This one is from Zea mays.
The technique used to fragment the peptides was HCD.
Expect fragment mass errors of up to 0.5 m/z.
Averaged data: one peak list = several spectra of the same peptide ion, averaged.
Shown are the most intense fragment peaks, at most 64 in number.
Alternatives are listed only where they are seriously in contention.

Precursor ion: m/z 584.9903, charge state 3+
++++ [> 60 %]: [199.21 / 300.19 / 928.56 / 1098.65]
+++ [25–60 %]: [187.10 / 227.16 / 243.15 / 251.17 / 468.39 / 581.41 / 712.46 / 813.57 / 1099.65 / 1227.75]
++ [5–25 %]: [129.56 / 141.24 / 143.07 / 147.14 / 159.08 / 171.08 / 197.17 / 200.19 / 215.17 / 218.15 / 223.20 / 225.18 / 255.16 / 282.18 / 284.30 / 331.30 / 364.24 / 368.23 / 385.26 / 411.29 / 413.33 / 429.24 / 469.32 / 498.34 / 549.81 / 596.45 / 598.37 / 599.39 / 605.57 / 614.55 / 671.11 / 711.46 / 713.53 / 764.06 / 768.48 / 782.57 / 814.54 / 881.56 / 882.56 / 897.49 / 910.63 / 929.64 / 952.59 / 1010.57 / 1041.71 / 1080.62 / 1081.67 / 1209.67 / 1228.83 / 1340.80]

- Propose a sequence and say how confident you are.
  ILGELEGLDTMLHLAK
Assignment confidence: 0.99

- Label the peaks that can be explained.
  a2+ 199.21, y10+ 1098.65, y8+ 928.56, y4+ 468.39, y11+ 1227.75, y7+ 813.57, y5+ 581.41, y6+ or b7+ 712.46, b2+ 227.16, y10+ isotope 1099.65, y9+ or b10+ 1041.71, y2+ 218.15, y3+ 331.30, y1+ 147.14, y14++ 764.06, y8+ isotope 929.64, y12++ 671.11, y11-H2O+ 1209.67, y11+ isotope 1228.83, b14++ 768.48, y10++ 549.81, b4+ 413.33, y11-H2O++ 605.57, y10-H2O+ 1080.62, y11++ 614.55, y7+ isotope 814.54, y12+ 1340.80, y4+ isotope 469.32, a5+ 498.34, b3+ 284.30

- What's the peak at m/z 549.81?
  The signal at m/z 549.81 corresponds to y10++, namely the last 10 residues (GLDTMLHLAK), charge 2+.